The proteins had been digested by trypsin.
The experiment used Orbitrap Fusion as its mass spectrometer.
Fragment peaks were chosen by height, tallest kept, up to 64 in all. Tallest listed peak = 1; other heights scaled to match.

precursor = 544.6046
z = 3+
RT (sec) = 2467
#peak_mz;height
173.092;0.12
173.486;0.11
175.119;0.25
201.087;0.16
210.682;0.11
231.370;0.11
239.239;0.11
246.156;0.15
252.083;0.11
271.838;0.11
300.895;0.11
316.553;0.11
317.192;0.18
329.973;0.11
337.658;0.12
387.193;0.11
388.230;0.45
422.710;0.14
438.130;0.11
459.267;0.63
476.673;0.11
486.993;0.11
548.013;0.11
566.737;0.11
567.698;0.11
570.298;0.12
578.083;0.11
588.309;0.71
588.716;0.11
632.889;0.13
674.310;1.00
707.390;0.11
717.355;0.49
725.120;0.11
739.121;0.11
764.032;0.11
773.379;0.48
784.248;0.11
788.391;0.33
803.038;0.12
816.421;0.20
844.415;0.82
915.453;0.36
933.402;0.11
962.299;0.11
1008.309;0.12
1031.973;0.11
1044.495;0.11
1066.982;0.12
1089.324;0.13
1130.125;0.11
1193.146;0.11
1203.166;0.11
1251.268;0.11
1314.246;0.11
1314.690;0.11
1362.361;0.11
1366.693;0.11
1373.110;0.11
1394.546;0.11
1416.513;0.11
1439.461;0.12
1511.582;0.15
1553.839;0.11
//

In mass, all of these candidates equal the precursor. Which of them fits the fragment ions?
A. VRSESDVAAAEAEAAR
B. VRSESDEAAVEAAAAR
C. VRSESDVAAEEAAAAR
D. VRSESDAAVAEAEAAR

Answer: C, VRSESDVAAEEAAAAR. Count of matched b and y ions: 12 for A, 9 for B, 16 for C and 8 for D.

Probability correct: 0.99
Assignments:
mz,ion
674.310,b6
844.415,b8
588.309,y6
459.267,y5
717.355,y7
773.379,b7
388.230,y4
915.453,b9
788.391,y8
175.119,y1
816.421,a8
317.192,y3
201.087,internal AE
246.156,y2
422.710,b8^2
173.092,internal AE-CO
570.298,y6-H2O
337.658,b6^2
387.193,b7^2
1044.495,b10